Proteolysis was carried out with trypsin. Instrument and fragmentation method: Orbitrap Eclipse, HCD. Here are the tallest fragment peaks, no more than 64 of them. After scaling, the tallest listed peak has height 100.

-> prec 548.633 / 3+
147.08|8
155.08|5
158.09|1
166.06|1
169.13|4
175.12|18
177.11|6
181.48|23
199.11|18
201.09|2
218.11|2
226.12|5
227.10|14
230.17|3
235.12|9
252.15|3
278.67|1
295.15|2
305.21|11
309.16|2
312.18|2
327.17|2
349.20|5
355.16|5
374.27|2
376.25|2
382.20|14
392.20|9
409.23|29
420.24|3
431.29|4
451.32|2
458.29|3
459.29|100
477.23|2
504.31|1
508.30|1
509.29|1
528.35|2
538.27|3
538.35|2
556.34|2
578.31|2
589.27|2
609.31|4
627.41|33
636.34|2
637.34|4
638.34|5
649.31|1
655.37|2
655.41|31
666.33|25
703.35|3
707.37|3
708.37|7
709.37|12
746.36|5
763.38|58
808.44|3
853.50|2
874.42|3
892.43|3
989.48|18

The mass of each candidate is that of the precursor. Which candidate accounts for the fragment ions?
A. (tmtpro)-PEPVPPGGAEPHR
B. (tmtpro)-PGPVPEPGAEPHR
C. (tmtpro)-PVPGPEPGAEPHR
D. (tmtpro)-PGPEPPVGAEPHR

B. Match counts for b and y ions: 6 for A, 13 for B, 11 for C and 8 for D.

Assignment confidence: 0.99
Fragment assignments: 175.12: y1 +R, 312.18: y2 +H, 409.23: y3 +P, 538.27: y4 +E, 609.31: y5 +A, 666.33: y6 +G, 763.38: y7 +P, 382.20: y7^2, 892.43: y8 +E, 989.48: y9 +P, 459.29: b2 +(tmtpro)-PG, 556.34: b3 +P, 655.41: b4 +V, 158.09: y1-NH3, 295.15: y2-NH3, 392.20: y3-NH3, 649.31: y6-NH3, 746.36: y7-NH3, 874.42: y8-H2O, 374.27: a1, 431.29: a2, 528.35: a3, 627.41: a4, 155.08: internal-GP, 199.11: internal-PE-CO, 201.09: internal-AE, 226.12: internal-PGA, 227.10: internal-PE, 235.12: internal-PH, 355.16: internal-EPGA, 589.27: internal-PGAEPH, 305.21: intact tag